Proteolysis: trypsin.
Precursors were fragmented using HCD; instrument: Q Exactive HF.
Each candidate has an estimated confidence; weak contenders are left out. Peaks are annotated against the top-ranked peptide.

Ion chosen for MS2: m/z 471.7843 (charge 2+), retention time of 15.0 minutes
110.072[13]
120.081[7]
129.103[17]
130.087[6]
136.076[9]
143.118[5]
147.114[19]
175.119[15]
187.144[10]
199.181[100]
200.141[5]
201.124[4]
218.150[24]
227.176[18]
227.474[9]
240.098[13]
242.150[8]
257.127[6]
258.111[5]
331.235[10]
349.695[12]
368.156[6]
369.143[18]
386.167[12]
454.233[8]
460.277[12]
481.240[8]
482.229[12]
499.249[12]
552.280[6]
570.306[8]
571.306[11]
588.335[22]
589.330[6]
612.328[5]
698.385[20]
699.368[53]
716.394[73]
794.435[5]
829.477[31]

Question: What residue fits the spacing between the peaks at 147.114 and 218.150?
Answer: The two peaks differ by 71.036; this matches alanine (A), residue mass 71.037.

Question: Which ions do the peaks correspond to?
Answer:
129.103,y1-H2O
130.087,y1-NH3
147.114,y1
199.181,a2
200.141,y2-H2O
201.124,y2-NH3
218.150,y2
227.176,b2
240.098,int QE-H2O
242.150,int LQ
257.127,int QQ
258.111,int QE
331.235,y3
349.695,y6-H2O 2+
368.156,int QQE-H2O
386.167,int QQE
460.277,y4
499.249,int LQQE
571.306,y5-NH3
588.335,y5
698.385,y6-H2O
699.368,y6-NH3
716.394,y6
829.477,y7

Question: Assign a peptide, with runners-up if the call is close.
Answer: LLQQEIAK
Est. probability: 0.99

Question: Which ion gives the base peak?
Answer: What appears at m/z 199.181 is a2, namely the first 2 residues (LL), charge 1+, minus CO.

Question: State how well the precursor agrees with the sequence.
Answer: Calculated m/z 471.7846 implies an error of -0.6 ppm.

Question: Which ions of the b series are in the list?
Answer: b2.

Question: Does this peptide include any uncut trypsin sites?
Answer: No missed sites.